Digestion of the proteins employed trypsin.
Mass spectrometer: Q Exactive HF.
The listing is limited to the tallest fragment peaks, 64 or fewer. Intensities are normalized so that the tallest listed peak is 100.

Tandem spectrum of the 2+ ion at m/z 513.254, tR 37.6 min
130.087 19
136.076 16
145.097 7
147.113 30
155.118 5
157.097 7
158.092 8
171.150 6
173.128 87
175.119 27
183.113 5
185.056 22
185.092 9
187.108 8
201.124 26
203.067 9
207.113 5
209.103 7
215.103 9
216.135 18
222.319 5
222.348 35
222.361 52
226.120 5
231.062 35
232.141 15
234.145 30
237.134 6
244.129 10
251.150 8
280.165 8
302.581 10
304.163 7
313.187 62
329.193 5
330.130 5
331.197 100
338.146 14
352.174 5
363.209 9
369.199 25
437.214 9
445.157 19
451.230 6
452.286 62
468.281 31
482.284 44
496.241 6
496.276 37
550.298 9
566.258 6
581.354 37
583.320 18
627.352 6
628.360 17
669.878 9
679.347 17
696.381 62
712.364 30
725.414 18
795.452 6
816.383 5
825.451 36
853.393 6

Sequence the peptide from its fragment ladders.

For precursor m/z 513.254 and charge 2+: neutral mass 1024.493 Da.

From the C-terminus, the y series, with water plus one proton (19.018) as its origin:
y1 175.119: +156.101 = R
y2 232.141: +57.022 = G
y3 369.199: +137.058 = H
y4 482.284: +113.085 = L/I
y5 581.354: +99.070 = V
y6 696.381: +115.027 = D
y7 795.452: +99.071 = V
Subtracting the last y ion from MH+: 230.05 = perhaps D + D

In the b series, reading runs from the N-terminus and begins at a proton (1.007):
b2 231.062: +230.055 = perhaps D + D
b3 330.130: +99.068 = V
b4 445.157: +115.027 = D

Combined: [230.055]VDVLHGR. These steps give only the mass of each gap. Each L may be isoleucine.

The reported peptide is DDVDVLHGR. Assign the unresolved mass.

DD weighs 230.054, for the gap of 230.055.
Peptide mass: 1024.494 Da (calculated).

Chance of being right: 0.99
Assignments: 158.092 = y1-NH3 | 175.119 = y1 | 203.067 = a2 | 231.062 = b2 | 232.141 = y2 | 330.130 = b3 | 352.174 = y3-NH3 | 369.199 = y3 | 445.157 = b4 | 482.284 = y4 | 581.354 = y5 | 679.347 = y6-NH3 | 696.381 = y6 | 795.452 = y7